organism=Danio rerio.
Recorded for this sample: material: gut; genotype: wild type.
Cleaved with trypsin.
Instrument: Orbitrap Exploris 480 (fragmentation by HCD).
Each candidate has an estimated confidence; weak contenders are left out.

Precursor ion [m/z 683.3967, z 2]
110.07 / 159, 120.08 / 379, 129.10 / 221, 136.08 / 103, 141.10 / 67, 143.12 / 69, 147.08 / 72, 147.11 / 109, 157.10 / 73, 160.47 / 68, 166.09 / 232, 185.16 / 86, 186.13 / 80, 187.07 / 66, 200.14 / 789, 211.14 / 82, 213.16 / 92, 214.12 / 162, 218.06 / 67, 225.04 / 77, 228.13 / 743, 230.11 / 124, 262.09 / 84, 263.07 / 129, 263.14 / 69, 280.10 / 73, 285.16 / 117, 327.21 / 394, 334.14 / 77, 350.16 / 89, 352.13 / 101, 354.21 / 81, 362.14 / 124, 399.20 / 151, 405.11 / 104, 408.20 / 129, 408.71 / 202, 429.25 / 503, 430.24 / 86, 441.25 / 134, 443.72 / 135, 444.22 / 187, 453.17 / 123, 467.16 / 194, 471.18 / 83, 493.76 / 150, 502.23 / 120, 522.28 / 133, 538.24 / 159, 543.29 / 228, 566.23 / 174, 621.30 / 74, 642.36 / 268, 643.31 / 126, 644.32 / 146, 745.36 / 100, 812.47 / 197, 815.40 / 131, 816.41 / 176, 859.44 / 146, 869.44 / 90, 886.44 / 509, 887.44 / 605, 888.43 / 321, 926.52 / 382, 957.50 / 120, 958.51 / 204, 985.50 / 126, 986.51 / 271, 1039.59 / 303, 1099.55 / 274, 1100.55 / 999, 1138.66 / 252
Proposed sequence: NIVINGIVNPNAK, near certain
Mods: none; Error: +0.9 ppm; Cleavages seen: 8 of 12; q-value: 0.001; Residues whose order the peaks leave open: N1-I2, G6-I7, P10-A12
Fragment assignments: 129.10: y1-H2O | 147.11: y1 | 200.14: a2 | 228.13: b2 | 285.16: internal-ING | 327.21: b3 | 429.25: y4 | 543.29: y5 | 642.36: y6 | 812.47: y8 | 926.52: y9 | 1039.59: y10 | 1138.66: y11